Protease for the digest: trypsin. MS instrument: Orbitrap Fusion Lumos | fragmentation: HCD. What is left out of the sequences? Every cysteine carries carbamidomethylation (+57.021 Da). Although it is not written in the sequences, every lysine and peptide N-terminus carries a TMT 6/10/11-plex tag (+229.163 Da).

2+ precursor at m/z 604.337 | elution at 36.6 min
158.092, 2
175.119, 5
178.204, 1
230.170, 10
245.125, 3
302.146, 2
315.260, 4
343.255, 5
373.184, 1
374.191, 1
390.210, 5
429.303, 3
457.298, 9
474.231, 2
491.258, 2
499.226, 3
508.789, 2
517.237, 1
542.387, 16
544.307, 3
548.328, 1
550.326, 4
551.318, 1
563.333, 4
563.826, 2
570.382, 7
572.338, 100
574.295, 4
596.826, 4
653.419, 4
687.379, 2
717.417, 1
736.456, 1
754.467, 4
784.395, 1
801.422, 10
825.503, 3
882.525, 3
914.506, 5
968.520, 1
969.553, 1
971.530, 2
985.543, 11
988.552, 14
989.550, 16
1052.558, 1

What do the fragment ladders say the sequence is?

The precursor's neutral mass is 1206.659 Da, given m/z 604.337 and charge 2+.

y ions, from the C-terminus, starting at water plus a proton (19.018):
y1 175.119: +156.101 = R
y? 390.210: +215.091 = possibly N + T, or Q + S
y? 491.258: +101.048 = T
From the last y ion up to MH+: 716.41 = a stretch of undetermined residues

Reading the b ions from the N-terminus, with a proton (1.007) as the start:
b1 343.255: +342.248 = L/I with the terminal +229.16
b2 457.298: +114.043 = N
b3 570.382: +113.084 = L/I
b4 717.417: +147.035 = M(+15.99)

Result: LNLM(ox)T[gap 215.091]R, incomplete where a mass is shown. Mass does not tell L from I, so L stands for either.

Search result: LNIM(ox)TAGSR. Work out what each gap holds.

215.091: AGS, 215.091 by calculation
Whole peptide: calculated 1206.659 Da, measured 1206.659.

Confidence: 0.99
Fragment assignments:
158.092 y1-NH3
175.119 y1
230.170 intact tag
245.125 y2-NH3
302.146 y3-NH3
315.260 a1
343.255 b1
373.184 y4-NH3
390.210 y4
429.303 a2
457.298 b2
474.231 y5-NH3
491.258 y5
542.387 a3
570.382 b3
572.338 p-CH4SO++
574.295 y6-CH4SO
653.419 b4-CH4SO
687.379 y7-CH4SO
717.417 b4
754.467 b5-CH4SO
801.422 y8-CH4SO
825.503 b6-CH4SO
882.525 b7-CH4SO
969.553 b8-CH4SO